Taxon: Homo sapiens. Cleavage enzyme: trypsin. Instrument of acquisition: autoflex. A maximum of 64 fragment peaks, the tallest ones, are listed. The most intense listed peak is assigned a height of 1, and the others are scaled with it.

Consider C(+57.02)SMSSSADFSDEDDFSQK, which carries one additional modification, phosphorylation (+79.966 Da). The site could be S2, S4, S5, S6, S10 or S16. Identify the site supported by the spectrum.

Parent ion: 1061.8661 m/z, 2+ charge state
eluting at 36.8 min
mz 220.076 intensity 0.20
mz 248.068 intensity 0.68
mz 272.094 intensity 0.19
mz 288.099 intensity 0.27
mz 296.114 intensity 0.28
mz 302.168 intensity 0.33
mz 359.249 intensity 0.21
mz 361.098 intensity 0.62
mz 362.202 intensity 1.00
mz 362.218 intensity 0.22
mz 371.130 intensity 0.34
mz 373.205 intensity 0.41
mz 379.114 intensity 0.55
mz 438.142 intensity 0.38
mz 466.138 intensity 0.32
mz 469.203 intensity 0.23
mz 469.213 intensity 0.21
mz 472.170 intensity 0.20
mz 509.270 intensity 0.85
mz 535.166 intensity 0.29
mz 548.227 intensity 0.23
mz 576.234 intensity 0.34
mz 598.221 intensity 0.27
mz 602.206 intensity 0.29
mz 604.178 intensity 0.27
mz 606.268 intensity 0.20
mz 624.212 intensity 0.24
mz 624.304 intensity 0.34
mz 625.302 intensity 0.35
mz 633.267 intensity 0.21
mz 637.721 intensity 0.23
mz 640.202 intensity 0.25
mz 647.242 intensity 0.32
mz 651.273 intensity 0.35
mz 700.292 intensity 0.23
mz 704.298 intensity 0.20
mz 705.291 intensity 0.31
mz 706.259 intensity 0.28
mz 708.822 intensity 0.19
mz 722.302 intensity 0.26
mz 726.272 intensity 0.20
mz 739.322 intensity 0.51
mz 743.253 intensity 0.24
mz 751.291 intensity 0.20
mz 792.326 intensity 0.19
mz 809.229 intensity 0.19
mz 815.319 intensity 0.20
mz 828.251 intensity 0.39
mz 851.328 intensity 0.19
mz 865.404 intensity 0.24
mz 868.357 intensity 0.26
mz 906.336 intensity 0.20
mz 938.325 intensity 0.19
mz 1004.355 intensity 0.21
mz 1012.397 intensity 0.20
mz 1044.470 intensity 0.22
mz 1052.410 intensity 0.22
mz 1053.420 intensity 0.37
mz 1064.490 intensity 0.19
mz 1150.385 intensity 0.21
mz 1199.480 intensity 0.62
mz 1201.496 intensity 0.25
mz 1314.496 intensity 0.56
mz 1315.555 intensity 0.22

The ions b6 at 640.202 and y9 at 1150.385 fit S10 and not S6. The observation of b6 at 640.202 and y9 at 1150.385 is consistent with S10 and inconsistent with S5. When tested against b4 at 466.138, b6 at 640.202 and y9 at 1150.385, the placement at S10 holds and the placement at S4 does not. The site is S10: C(+57.02)SMSSSADFS(+79.97)DEDDFSQK.

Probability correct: 0.99
Peak labels:
220.076,a2
248.068,b2
361.098,b3-H2O
362.202,y3
379.114,b3
438.142,a4
466.138,b4
509.270,y4
535.166,b5-H2O
624.304,y5
640.202,b6
722.302,y6-NH3
739.322,y6
851.328,y7-NH3
868.357,y7
938.325,y16++
1052.410,y9-H3PO4
1150.385,y9
1199.480,y10-H3PO4
1314.496,y11-H3PO4